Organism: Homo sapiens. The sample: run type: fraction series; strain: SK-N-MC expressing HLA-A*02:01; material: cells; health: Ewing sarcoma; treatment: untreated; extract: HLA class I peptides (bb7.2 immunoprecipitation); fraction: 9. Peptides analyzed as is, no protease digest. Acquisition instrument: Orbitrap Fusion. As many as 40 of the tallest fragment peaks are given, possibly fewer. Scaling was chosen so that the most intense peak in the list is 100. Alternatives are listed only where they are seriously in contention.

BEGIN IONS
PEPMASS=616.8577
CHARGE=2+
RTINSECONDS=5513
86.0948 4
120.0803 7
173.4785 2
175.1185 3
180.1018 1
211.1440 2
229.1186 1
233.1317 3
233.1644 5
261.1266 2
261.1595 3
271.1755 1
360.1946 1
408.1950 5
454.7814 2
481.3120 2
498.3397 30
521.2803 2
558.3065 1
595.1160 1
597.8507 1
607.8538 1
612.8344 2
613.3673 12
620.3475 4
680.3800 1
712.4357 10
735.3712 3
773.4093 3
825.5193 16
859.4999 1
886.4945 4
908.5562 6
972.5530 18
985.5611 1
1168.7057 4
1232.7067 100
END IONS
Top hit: FLM[Oxidation]LVDPLIR
Confidence in the match: almost certain, 99%
Chemical formula: C58H97N13O14S
Monoisotopic mass: 1231.6999 Da
Mass error: +0.8 ppm
Matched intensity: 90%
Source protein: Proton-transporting V-type ATPase complex assembly regulator TMEM9 (TMEM9, Q9P0T7)
Position in protein: 108-117
Taxon: Homo sapiens
Measured neutral mass: 1231.701 Da
Residues whose order the peaks leave open: F1-L2, P7-I9
Explained peaks:
- 175.12: y1+ +R
- 498.34: y4+ +PLI
- 613.37: y5+ +D
- 712.44: y6+ +V
- 825.52: y7+ +L
- 972.55: y8+ +M[Oxidation]
- 261.16: b2+ +FL
- 408.20: b3+ +M[Oxidation]
- 521.28: b4+ +L
- 620.35: b5+ +V
- 735.37: b6+ +D
- 271.18: y2-NH3+
- 481.31: y4-NH3+
- 908.56: y8-CH4SO+
- 233.16: a2+
- 607.85: parent-H2O++
- 1232.71: parent+
- 211.14: int PL
- 233.13: int LM[Oxidation]-CO
- 261.13: int LM[Oxidation]
- 360.19: int M[Oxidation]LV
- 86.09: imm L/I
- 120.08: imm F